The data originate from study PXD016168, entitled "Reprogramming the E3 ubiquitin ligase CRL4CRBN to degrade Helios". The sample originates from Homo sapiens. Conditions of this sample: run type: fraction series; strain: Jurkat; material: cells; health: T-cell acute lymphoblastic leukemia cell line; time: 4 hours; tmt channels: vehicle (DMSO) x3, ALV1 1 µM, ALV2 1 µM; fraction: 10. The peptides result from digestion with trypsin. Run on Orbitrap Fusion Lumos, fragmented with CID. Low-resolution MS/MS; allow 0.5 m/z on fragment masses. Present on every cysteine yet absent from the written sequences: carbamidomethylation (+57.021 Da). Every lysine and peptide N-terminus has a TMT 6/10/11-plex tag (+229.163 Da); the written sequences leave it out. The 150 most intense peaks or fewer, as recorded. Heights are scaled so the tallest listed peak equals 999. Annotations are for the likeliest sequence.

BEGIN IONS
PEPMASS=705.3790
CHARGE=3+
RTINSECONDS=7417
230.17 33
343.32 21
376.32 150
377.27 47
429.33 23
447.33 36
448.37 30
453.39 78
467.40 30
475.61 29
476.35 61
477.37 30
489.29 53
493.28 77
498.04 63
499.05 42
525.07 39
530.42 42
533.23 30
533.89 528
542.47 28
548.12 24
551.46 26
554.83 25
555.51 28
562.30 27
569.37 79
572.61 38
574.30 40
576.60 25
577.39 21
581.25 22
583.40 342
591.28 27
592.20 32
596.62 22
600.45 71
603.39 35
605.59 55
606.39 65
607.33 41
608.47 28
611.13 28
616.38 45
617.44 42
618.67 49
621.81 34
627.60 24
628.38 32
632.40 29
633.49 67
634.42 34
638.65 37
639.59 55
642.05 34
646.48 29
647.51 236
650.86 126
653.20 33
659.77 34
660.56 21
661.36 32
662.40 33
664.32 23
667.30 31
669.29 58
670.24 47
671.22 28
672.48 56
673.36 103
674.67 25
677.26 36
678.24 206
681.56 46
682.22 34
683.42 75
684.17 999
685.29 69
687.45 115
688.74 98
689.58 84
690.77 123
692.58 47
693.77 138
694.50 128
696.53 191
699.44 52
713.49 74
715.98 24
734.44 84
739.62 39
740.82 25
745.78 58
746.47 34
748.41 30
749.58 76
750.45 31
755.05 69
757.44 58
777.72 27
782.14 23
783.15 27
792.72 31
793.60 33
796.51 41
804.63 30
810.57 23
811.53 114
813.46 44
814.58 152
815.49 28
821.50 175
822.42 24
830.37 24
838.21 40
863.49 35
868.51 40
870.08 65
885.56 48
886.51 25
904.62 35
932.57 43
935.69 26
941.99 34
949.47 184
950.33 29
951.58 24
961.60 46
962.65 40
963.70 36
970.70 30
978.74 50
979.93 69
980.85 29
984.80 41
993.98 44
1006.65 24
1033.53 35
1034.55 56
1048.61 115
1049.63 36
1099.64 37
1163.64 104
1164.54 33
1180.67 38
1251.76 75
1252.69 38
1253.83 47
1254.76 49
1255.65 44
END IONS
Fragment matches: 493.28 (y4); 533.89 (b8²⁺); 583.40 (b9²⁺); 600.45 (b4); 606.39 (y5); 647.51 (b10²⁺); 650.86 (y11²⁺); 690.77 (b11²⁺); 696.53 (b5-NH3); 713.49 (b5); 734.44 (y6); 811.53 (b13²⁺); 814.58 (b6 or y14²⁺); 821.50 (y7); 822.42 (y7 13C); 949.47 (y8); 950.33 (y8 13C); 1048.61 (y9); 1049.63 (y9 13C); 1163.64 (y10); 1164.54 (y10 13C)
First choice: GLSILTHDVQSQLNM(ox)GR
ID confidence: 0.99
Chemical formula: C86[13C]4H153N26[15N]O29S
Monoisotopic mass: 2113.1153 Da
Matched intensity: 30%
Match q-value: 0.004
Observed mass: 2113.115 Da
Residues the ladder does not order: G1-I4, N14-R17